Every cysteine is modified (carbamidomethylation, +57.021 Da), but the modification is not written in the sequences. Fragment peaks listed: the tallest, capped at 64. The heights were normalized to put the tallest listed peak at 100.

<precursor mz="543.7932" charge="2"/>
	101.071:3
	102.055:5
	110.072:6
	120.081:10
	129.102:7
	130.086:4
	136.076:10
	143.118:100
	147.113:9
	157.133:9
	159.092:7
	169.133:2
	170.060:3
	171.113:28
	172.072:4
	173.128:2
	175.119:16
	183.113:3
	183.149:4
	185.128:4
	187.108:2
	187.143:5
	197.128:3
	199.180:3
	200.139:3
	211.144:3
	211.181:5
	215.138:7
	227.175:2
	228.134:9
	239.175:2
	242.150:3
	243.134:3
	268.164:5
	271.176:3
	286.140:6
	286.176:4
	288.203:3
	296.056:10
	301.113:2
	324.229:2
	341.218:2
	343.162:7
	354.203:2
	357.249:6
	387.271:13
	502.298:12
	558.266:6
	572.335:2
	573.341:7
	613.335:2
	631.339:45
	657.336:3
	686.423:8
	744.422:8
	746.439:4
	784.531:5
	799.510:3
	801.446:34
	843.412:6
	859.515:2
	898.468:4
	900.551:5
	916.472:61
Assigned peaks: y1 +R (175.119); y2 +I (288.203); y3 +V (387.271); y4 +D (502.298); y5 +E (631.339); y6 +I (744.422); y7 +G (801.446); y8 +D (916.472); b2 +GI (171.113); b3 +D (286.140); b4 +G (343.162); y2-NH3 (271.176); y5-H2O (613.335); y8-H2O (898.468); a2 (143.118); internal IE-CO (215.138); internal IE (243.134); immonium E (102.055)
Likeliest peptide: GIDGIEDVIR [very strong, 99%]
Calculated mass: 1085.5717 Da; Precursor mass error: +0.1 ppm; Intensity explained: 63%; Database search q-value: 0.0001

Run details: Taxonomy: Danio rerio. Experimental condition: material: larval heads. Enzyme: trypsin. What were the spectra measured on? Q Exactive. Fragments with a clear isotope pattern were recalculated as singly charged ions.